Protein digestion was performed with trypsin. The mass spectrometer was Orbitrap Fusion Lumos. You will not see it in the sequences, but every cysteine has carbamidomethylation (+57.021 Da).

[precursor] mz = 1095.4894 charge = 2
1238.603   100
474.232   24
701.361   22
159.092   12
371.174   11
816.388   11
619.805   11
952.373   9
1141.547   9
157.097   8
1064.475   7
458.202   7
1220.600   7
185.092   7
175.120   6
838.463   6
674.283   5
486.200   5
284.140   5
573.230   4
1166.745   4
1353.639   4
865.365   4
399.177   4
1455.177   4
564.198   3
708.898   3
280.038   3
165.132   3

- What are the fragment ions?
    157.10 a2
  159.09 Imm-W
  175.12 y1
  185.09 b2
  284.14 internal PW
  371.17 b3
  458.20 b4
  474.23 y4
  486.20 internal PWSN(deam)
  573.23 b5
  619.81 y12^2
  674.28 b6
  701.36 y7
  816.39 y8
  952.37 b8
  1141.55 y11
  1220.60 y12-H2O
  1238.60 y12
  1353.64 y13

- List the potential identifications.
  SPWSN(deam)TYDPPLDDGAVPSDR - firm